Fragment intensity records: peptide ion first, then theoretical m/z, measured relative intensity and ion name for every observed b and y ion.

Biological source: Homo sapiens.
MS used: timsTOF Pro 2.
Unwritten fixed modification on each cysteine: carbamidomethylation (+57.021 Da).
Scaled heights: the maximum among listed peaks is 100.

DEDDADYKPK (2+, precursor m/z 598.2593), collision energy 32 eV
245.077 100 (b2)
360.104 61 (b3)
475.131 75 (b4)
535.324 66 (y4)
650.351 86 (y5)
661.195 88 (b6)
721.388 75 (y6)
824.258 50 (b7)
836.415 73 (y7)
951.442 6 (y8)
952.353 44 (b8)

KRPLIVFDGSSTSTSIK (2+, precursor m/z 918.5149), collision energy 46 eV
285.203 46 (b2)
448.277 39 (y4)
495.340 11 (b4)
535.309 44 (y5)
707.493 100 (b6)
854.561 22 (b7)
867.442 66 (y9)
969.588 93 (b8)
982.469 23 (y10)
1228.606 41 (y12)
1388.753 34 (b13)

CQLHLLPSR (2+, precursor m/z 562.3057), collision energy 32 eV
472.288 73 (y4)
539.240 63 (b4)
585.372 63 (y5)
652.324 42 (b5)
722.431 100 (y6)
835.515 71 (y7)
862.460 42 (b7)

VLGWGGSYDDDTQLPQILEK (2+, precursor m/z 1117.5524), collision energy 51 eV
389.239 100 (y3)
502.324 56 (y4)
570.303 23 (b6)
727.435 51 (y6)
840.519 14 (y7)
1050.453 48 (b10)
1414.706 43 (y12)
1507.670 28 (b14)

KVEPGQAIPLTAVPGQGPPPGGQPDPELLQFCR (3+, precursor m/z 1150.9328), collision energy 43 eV
418.726 5 (y6++)
482.218 68 (y3)
610.277 50 (y4)
637.814 8 (y10++)
652.882 100 (b13++)
723.361 20 (y5)
822.459 71 (b17++)
823.467 65 (b8)
904.443 45 (y16++)
919.512 50 (b19++)
932.954 34 (y17++)
1062.540 55 (y8)
1074.021 51 (y20++)
1089.089 70 (b23++)
1159.073 47 (y22++)
1205.689 41 (b12)
1209.597 57 (y23++)
1274.620 41 (y10)
1304.757 11 (b13)
1314.666 48 (y25++)
1613.774 32 (y14)

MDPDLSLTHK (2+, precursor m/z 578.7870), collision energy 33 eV
385.219 71 (y3)
498.303 63 (y4)
585.336 5 (y5)
698.420 38 (y6)
813.446 100 (y7)
910.499 52 (y8)
1010.461 45 (b9)
1025.526 10 (y9)

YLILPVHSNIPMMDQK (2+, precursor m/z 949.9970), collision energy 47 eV
277.155 39 (b2)
390.198 83 (y3)
390.239 42 (b3)
503.323 75 (b4)
521.239 100 (y4)
600.376 30 (b5)
699.444 51 (b6)
749.332 54 (y6)
836.503 57 (b7)
923.535 44 (b8)
976.459 42 (y8)
1037.578 52 (b9)
1063.491 46 (y9)
1150.662 27 (b10)
1200.550 54 (y10)
1396.671 32 (y12)

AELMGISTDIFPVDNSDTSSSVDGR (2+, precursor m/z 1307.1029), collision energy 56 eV
445.212 54 (b4)
446.236 46 (y4)
502.233 77 (b5)
533.268 7 (y5)
615.317 39 (b6)
707.332 62 (y7)
918.424 46 (b9)
1124.481 100 (y11)
1178.576 44 (b11)
1239.508 59 (y12)
1435.630 16 (y14)

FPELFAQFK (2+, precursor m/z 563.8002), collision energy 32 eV
294.181 66 (y2)
374.171 87 (b3)
422.240 47 (y3)
493.277 91 (y4)
634.324 100 (b5)
640.345 55 (y5)
753.429 48 (y6)
882.472 67 (y7)